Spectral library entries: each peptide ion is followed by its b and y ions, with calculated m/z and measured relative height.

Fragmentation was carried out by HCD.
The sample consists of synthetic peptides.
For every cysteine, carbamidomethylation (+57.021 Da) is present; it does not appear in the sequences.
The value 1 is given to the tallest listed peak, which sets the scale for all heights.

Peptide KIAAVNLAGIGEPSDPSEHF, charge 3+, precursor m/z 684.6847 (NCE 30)
<peaks>
458.20; 1.00 = y8++
915.38; 0.92 = y8+
616.27; 0.84 = y5+
838.51; 0.73 = b9+
1101.45; 0.26 = y10+
303.15; 0.23 = y2+
597.37; 0.22 = b6+
710.46; 0.20 = b7+
781.49; 0.17 = b8+
951.60; 0.16 = b10+
818.33; 0.16 = y7+
1137.66; 0.15 = b12+
483.33; 0.12 = b5+
1008.62; 0.12 = b11+
355.73; 0.12 = b7++
731.30; 0.12 = y6+
391.25; 0.10 = b8++
419.76; 0.09 = b9++
384.26; 0.05 = b4+
1044.43; 0.05 = y9+
519.22; 0.04 = y4+
432.19; 0.04 = y3+
308.64; 0.03 = y5++
166.09; 0.03 = y1+
1271.55; 0.03 = y12+
313.22; 0.02 = b3+
476.30; 0.02 = b10++
504.81; 0.02 = b11++
242.19; 0.02 = b2+
607.77; 0.01 = y11++
1214.53; 0.01 = y11+
522.72; 0.01 = y9++
636.28; 0.01 = y12++
366.15; 0.01 = y6++
</peaks>

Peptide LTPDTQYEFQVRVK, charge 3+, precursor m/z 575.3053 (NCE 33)
<peaks>
755.39; 1.00 = y12++
215.14; 0.50 = b2+
649.35; 0.37 = y10++
776.48; 0.34 = y6+
706.86; 0.31 = y11++
629.41; 0.27 = y5+
1068.58; 0.27 = y8+
501.35; 0.26 = y4+
905.52; 0.25 = y7+
402.28; 0.21 = y3+
388.74; 0.12 = y6++
147.11; 0.08 = y1+
534.80; 0.07 = y8++
1196.64; 0.07 = y9+
1297.69; 0.07 = y10+
246.18; 0.05 = y2+
598.82; 0.05 = y9++
805.91; 0.05 = y13++
1412.72; 0.04 = y11+
315.21; 0.02 = y5++
453.26; 0.02 = y7++
251.18; 0.01 = y4++
201.64; 0.01 = y3++
</peaks>

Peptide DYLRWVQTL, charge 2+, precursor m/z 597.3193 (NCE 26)
<peaks>
961.49; 1.00 = b7+
833.43; 0.68 = b6+
233.15; 0.53 = y2+
1062.54; 0.25 = b8+
481.25; 0.21 = b7++
132.10; 0.21 = y1+
915.54; 0.20 = y7+
802.46; 0.17 = y6+
531.77; 0.13 = b8++
361.21; 0.12 = y3+
734.36; 0.12 = b5+
</peaks>

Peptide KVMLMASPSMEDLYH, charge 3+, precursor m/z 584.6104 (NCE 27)
<peaks>
156.08; 1.00 = y1+
496.21; 0.36 = y8++
761.40; 0.15 = b7+
674.37; 0.14 = b6+
676.29; 0.10 = y5+
991.42; 0.08 = y8+
807.33; 0.08 = y6+
894.37; 0.07 = y7+
603.34; 0.07 = b5+
547.25; 0.06 = y4+
945.49; 0.05 = b9+
319.14; 0.05 = y2+
539.73; 0.03 = y9++
472.30; 0.03 = b4+
473.25; 0.02 = b9++
381.21; 0.02 = b7++
</peaks>

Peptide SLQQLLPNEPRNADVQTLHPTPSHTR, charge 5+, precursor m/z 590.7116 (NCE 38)
<peaks>
795.41; 1.00 = y7+
597.31; 0.39 = y5+
201.12; 0.19 = b2+
466.74; 0.17 = y8++
329.18; 0.13 = b3+
175.12; 0.12 = y1+
932.47; 0.12 = y8+
643.00; 0.10 = y17+++
756.38; 0.10 = y20+++
299.16; 0.10 = y5++
698.36; 0.09 = y6+
398.21; 0.09 = y7++
457.24; 0.09 = b4+
724.03; 0.07 = y19+++
570.32; 0.06 = b5+
276.17; 0.05 = y2+
413.23; 0.04 = y3+
500.26; 0.04 = y4+
687.37; 0.03 = y12++
349.68; 0.02 = y6++
573.80; 0.02 = y10++
207.12; 0.02 = y3++
1045.55; 0.02 = y9+
780.40; 0.02 = y14++
686.02; 0.02 = y18+++
637.83; 0.01 = y11++
1146.60; 0.01 = y10+
915.47; 0.01 = y16++
794.08; 0.01 = y21+++
311.49; 0.01 = y8+++
1120.60; 0.01 = b10+
838.44; 0.01 = b15++
523.28; 0.01 = y9++
</peaks>

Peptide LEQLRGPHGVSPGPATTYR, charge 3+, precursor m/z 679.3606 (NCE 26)
<peaks>
587.82; 1.00 = b11++
862.44; 0.76 = y8+
544.30; 0.69 = b10++
431.72; 0.54 = y8++
494.77; 0.48 = b9++
949.47; 0.41 = y9+
466.26; 0.31 = b8++
475.24; 0.20 = y9++
765.39; 0.18 = y7+
664.86; 0.16 = b13++
897.47; 0.15 = y17++
708.37; 0.14 = y6+
1105.56; 0.11 = y11+
243.13; 0.10 = b2+
1174.63; 0.09 = b11+
1087.60; 0.09 = b10+
354.69; 0.08 = y6++
931.48; 0.08 = b18++
931.51; 0.08 = b8+
670.34; 0.08 = y13++
698.85; 0.07 = y14++
640.38; 0.05 = b5+
776.90; 0.05 = y15++
1048.54; 0.05 = y10+
175.12; 0.04 = y1+
962.00; 0.04 = y18++
748.90; 0.03 = b15++
636.35; 0.03 = b12++
833.44; 0.03 = y16++
621.81; 0.03 = y12++
371.19; 0.02 = b3+
540.28; 0.02 = y4+
383.20; 0.02 = y7++
</peaks>

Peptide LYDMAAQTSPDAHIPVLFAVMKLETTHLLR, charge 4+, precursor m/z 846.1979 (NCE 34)
<peaks>
392.18; 1.00 = b3+
934.54; 0.75 = y16++
982.57; 0.59 = y8+
869.48; 0.40 = y7+
277.15; 0.37 = b2+
175.12; 0.32 = y1+
1110.66; 0.32 = y9+
1241.70; 0.28 = y10+
1201.17; 0.25 = y21++
740.44; 0.24 = y6+
1868.08; 0.20 = y16+
930.18; 0.19 = y25+++
801.12; 0.14 = y21+++
555.84; 0.14 = y9++
1244.69; 0.14 = y22++
830.13; 0.13 = y22+++
1059.62; 0.13 = y18++
991.09; 0.13 = y17++
953.86; 0.12 = y26+++
1340.77; 0.11 = y11+
639.39; 0.11 = y5+
288.20; 0.11 = y2+
836.48; 0.11 = y14++
538.35; 0.10 = y4+
1411.81; 0.10 = y12+
997.54; 0.09 = y27+++
1295.21; 0.08 = y23++
1558.88; 0.08 = y13+
1095.14; 0.08 = y19++
863.81; 0.08 = y23+++
1035.88; 0.08 = y28+++
838.44; 0.06 = b23+++
401.29; 0.06 = y3+
</peaks>

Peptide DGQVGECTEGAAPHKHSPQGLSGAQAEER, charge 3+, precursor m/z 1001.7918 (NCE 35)
<peaks>
301.11; 1.00 = b3+
1302.60; 0.79 = y25++
1242.61; 0.74 = y12+
914.96; 0.65 = y17++
1329.64; 0.36 = y13+
1466.70; 0.31 = y14+
1014.50; 0.31 = y20++
1209.56; 0.25 = y23++
1352.13; 0.24 = y26++
847.39; 0.23 = y8+
175.12; 0.22 = y1+
304.16; 0.20 = y2+
1017.50; 0.20 = y10+
1129.55; 0.20 = y22++
950.47; 0.19 = y18++
173.06; 0.17 = b2+
1079.03; 0.16 = y21++
760.36; 0.15 = y7+
400.18; 0.11 = b4+
797.90; 0.11 = y15++
586.25; 0.11 = b6+
1274.09; 0.10 = y24++
866.43; 0.10 = y16++
985.99; 0.07 = y19++
621.81; 0.06 = y12++
</peaks>

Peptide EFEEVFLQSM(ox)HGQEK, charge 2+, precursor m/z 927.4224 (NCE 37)
<peaks>
277.12; 1.00 = b2+
598.29; 0.81 = y5+
406.16; 0.75 = b3+
461.24; 0.61 = y4+
535.20; 0.47 = b4+
832.36; 0.33 = y7+
1220.57; 0.25 = y10+
1073.50; 0.25 = y9+
960.42; 0.15 = y8+
634.27; 0.15 = b5+
276.16; 0.13 = y2+
745.33; 0.11 = y6+
147.11; 0.08 = y1+
404.21; 0.06 = y3+
1109.52; 0.05 = b9+
1319.64; 0.05 = y11+
537.26; 0.03 = y9++
610.79; 0.02 = y10++
781.34; 0.02 = b6+
</peaks>

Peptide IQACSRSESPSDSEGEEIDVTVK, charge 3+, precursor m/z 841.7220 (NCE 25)
<peaks>
1141.51; 1.00 = y21++
989.51; 0.44 = y9+
242.15; 0.42 = b2+
752.85; 0.37 = y14++
1019.46; 0.32 = b9+
767.83; 0.24 = b14++
659.79; 0.21 = b12++
803.45; 0.18 = y7+
703.30; 0.16 = b13++
561.32; 0.16 = y5+
347.23; 0.13 = y3+
860.86; 0.13 = b16++
1105.99; 0.11 = y20++
796.34; 0.09 = b15++
313.19; 0.09 = b3+
1205.59; 0.08 = y11+
147.11; 0.08 = y1+
510.23; 0.08 = b9++
1118.56; 0.08 = y10+
932.49; 0.07 = y8+
925.38; 0.07 = b17++
674.41; 0.06 = y6+
932.43; 0.06 = b8+
1320.62; 0.05 = y12+
</peaks>

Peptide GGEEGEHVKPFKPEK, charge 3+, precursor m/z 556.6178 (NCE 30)
<peaks>
712.88; 1.00 = y12++
648.36; 0.91 = y11++
648.37; 0.91 = y5+
373.21; 0.60 = y3+
373.22; 0.60 = y6++
745.42; 0.45 = y6+
777.40; 0.35 = y13++
115.05; 0.33 = b2+
244.09; 0.30 = b3+
555.33; 0.18 = y9++
147.11; 0.14 = y1+
795.33; 0.08 = b8+
373.14; 0.08 = b4+
437.26; 0.07 = y7++
619.85; 0.07 = y10++
873.52; 0.06 = y7+
</peaks>